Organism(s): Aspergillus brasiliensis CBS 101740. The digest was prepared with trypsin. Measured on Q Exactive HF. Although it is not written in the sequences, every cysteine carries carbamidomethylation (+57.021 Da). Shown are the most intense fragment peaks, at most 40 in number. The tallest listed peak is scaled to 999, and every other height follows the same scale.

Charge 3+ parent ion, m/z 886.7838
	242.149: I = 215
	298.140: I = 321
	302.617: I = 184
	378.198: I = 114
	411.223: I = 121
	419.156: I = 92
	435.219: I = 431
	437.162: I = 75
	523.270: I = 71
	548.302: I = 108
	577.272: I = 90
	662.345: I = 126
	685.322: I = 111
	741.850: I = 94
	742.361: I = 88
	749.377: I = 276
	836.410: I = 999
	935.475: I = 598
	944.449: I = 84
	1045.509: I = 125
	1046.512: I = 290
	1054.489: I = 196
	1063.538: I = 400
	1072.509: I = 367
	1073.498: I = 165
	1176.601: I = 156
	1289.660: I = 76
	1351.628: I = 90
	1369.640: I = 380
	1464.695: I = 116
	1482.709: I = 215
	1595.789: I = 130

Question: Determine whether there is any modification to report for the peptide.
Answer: No, there is none to report.

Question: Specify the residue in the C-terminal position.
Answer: K, lysine.

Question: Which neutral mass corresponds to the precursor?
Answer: 2657.330 Da = 3 × (m/z − 1.00728).

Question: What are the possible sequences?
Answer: ESYGVVTAHGAPAELLQVSSNIGSGSK
Confidence: 0.99

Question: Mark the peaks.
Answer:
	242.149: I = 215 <int(LQ)>
	298.140: I = 321 <int(PAE)>
	302.617: I = 184 <unassigned>
	378.198: I = 114 <y4>
	411.223: I = 121 <int(PAEL)>
	419.156: I = 92 <b4-H2O>
	435.219: I = 431 <y5>
	437.162: I = 75 <b4>
	523.270: I = 71 <y11-H2O^2+>
	548.302: I = 108 <y6>
	577.272: I = 90 <unassigned>
	662.345: I = 126 <y7>
	685.322: I = 111 <b14^2+>
	741.850: I = 94 <b15^2+>
	742.361: I = 88 <unassigned>
	749.377: I = 276 <y8>
	836.410: I = 999 <y9>
	935.475: I = 598 <y10>
	944.449: I = 84 <b9>
	1045.509: I = 125 <y11-H2O>
	1046.512: I = 290 <y11-NH3>
	1054.489: I = 196 <b11-H2O>
	1063.538: I = 400 <y11>
	1072.509: I = 367 <b11>
	1073.498: I = 165 <unassigned>
	1176.601: I = 156 <y12>
	1289.660: I = 76 <unassigned>
	1351.628: I = 90 <b14-H2O>
	1369.640: I = 380 <b14>
	1464.695: I = 116 <b15-H2O>
	1482.709: I = 215 <b15>
	1595.789: I = 130 <b16>

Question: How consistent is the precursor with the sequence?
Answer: The mass error is 0.0 ppm, as the calculated m/z is 886.7838.

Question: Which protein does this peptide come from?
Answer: Catalase (ASPBRDRAFT_35995, A0A1L9UYS1), residues 668 to 694.

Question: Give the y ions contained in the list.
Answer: y4, y5, y6, y7, y8, y9, y10, y11 and y12.

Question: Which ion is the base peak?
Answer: m/z: 836.410 | Ion: y9 | Description: the last 9 residues (SSNIGSGSK), charge 1+